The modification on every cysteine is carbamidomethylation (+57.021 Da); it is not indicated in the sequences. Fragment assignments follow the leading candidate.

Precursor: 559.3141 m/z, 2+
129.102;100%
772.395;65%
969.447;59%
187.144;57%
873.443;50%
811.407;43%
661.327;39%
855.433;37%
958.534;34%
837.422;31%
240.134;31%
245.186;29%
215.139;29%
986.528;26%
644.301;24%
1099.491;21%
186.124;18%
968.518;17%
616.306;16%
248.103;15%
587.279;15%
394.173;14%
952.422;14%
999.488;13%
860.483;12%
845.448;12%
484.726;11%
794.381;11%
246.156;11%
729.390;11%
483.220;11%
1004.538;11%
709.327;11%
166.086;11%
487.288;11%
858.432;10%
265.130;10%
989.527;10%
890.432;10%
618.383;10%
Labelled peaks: y2 +LL (245.19), y6 (618.38), y9 +GNA (860.48), y10 +E (989.53), b6 (587.28), b7 +G (644.30), b8 +K (772.40), b9 +T (873.44), b10 +L (986.53), b2-H2O (240.13), b5-NH3 (483.22), b9-H2O (855.43), b10-H2O (968.52), a7 (616.31), a9 (845.45), a10 (958.53)
Ranked matches:
- KEGNASGKTLL (firm)
PTMs: none | Molecular formula: C47H84N14O17 | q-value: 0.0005 | Organism: Caenorhabditis elegans | Neutral mass: 1116.614 Da | Termini: one end was not made by the enzyme | Order not shown by the fragments: G3-A5

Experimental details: The sample was sourced from Caenorhabditis elegans. Experimental condition: strain: syp-4::ha(ie29); gfp::cosa-1(meIs8); genotype: HA-tagged SYP-4, GFP-tagged COSA-1; material: meiotic nuclei from germline; time: young adult (48 hours after L1); medium: peptone-enriched nematode growth medium with E. coli OP50; treatment: bait: anti-HA antibody (SYP-4::HA); extract: anti-HA immunoprecipitation, in-gel digestion. Proteolysis was carried out with chymotrypsin.